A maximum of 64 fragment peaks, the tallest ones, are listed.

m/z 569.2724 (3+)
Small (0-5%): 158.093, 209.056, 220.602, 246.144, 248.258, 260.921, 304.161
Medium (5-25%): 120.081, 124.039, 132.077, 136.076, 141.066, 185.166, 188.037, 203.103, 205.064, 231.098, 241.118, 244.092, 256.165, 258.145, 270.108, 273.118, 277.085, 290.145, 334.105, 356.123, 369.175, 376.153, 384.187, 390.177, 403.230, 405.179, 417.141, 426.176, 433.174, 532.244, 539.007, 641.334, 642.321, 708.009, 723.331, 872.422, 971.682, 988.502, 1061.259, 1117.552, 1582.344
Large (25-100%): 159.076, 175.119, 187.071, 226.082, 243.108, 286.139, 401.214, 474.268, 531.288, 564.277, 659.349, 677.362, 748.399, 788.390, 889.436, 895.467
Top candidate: DAVVGM[Oxidation]EVTEQGAIDR [confident, 99%]
PTMs: oxidation on M6 | Formula: C69H116N20O28S | Mass error: -2.0 ppm | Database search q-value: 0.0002 | Protein match: Enolase (eno, A0A2K8UD82) | Taxon: Candidatus Thiodictyon | Observed mass: 1704.795 Da
Fragment ions: 158.093 -> y1-NH3; 159.076 -> a2; 175.119 -> y1; 187.071 -> b2; 203.103 -> int(TE-CO); 205.064 -> int(GM[Oxidation]); 231.098 -> int(TE); 256.165 -> int(VVG); 258.145 -> a3; 273.118 -> y2-NH3; 277.085 -> int(M[Oxidation]E); 286.139 -> b3; 290.145 -> y2; 334.105 -> int(GM[Oxidation]E); 376.153 -> int(M[Oxidation]EV); 403.230 -> y3; 433.174 -> int(VGM[Oxidation]E); 474.268 -> y4; 531.288 -> y5; 641.334 -> y6-H2O; 642.321 -> y6-NH3; 659.349 -> y6; 788.390 -> y7; 889.436 -> y8; 988.502 -> y9; 1117.552 -> y10

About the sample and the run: The sample derives from Candidatus Thiodictyon syntrophicum str. Cad16. Cell pellets lysed in sodium deoxycholate, sonicated, digested with iST kit; nanoLC C18 column, Q Exactive DDA, label-free quantification with MaxQuant. Conditions of this sample: strain: Cad16T; genome: GCA_002813775.1; material: cells from in situ dialysis bag culture; medium: autotrophic Pfennig's medium II; setting: Lake Cadagno chemocline, in situ. Proteins were subjected to digestion with trypsin. Acquisition details: instrument Q Exactive, fragmentation HCD.